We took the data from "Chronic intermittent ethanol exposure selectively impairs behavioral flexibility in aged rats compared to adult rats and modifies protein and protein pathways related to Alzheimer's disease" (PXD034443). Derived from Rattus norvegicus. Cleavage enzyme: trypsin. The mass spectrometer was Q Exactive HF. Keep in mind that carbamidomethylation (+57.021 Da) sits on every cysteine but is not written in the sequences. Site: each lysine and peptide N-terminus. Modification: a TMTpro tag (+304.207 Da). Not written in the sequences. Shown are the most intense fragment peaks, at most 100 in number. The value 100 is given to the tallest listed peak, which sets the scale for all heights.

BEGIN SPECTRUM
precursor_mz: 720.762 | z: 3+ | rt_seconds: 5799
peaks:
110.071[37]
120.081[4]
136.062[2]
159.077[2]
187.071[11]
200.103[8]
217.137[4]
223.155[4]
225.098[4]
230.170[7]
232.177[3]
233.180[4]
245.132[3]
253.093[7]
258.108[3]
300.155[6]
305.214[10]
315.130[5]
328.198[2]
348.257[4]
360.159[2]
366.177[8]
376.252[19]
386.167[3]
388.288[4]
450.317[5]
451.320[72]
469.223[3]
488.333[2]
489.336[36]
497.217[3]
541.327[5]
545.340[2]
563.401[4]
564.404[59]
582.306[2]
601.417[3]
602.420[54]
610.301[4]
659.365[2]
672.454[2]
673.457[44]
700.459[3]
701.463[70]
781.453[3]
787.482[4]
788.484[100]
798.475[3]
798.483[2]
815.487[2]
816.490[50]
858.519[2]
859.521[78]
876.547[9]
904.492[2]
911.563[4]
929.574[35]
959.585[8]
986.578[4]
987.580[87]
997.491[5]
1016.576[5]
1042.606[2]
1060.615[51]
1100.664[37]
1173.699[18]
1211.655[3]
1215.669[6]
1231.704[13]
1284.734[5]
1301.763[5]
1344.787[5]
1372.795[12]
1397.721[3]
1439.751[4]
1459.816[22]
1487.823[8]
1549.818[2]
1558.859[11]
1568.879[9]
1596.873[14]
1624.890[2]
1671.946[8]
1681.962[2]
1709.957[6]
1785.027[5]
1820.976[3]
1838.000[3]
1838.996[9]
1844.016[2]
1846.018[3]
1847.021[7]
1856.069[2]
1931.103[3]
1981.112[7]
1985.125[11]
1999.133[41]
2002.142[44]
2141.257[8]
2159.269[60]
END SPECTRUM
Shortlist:
1) ALLADAQIMLDHLK (confidence 0.99)
Modifications: only the fixed ones | Elemental formula: C85[13C]14H168N20[15N]4O26S | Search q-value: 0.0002 | Protein match: Unconventional myosin-XVIIIa (Myo18a, D3ZFD0) | Taxon: Rattus norvegicus
Annotation: 110.071 -> imm(H); 159.077 -> int. AD-CO; 187.071 -> int. AD; 200.103 -> int. AQ; 217.137 -> int. IM-CO; 225.098 -> int. DH-CO; 245.132 -> int. IM; 253.093 -> int. DH; 258.108 -> int. ADA; 300.155 -> int. LAD; 305.214 -> whole tag; 315.130 -> int. DAQ; 348.257 -> a1; 360.159 -> int. MLD; 366.177 -> int. LDH; 376.252 -> b1; 386.167 -> int. ADAQ; 451.320 -> y1; 489.336 -> b2; 497.217 -> int. MLDH; 564.404 -> y2; 602.420 -> b3; 673.457 -> b4; 701.463 -> y3; 788.484 -> b5; 798.483 -> y4-H2O; 816.490 -> y4; 859.521 -> b6; 911.563 -> y5-H2O; 929.574 -> y5; 959.585 -> a7; 987.580 -> b7; 1042.606 -> y6-H2O; 1060.615 -> y6; 1100.664 -> b8; 1173.699 -> y7; 1231.704 -> b9; 1284.734 -> y8-NH3; 1301.763 -> y8; 1344.787 -> b10; 1372.795 -> y9; 1459.816 -> b11; 1487.823 -> y10; 1558.859 -> y11; 1568.879 -> a12; 1596.873 -> b12; 1671.946 -> y12; 1681.962 -> a13; 1709.957 -> b13; 1785.027 -> y13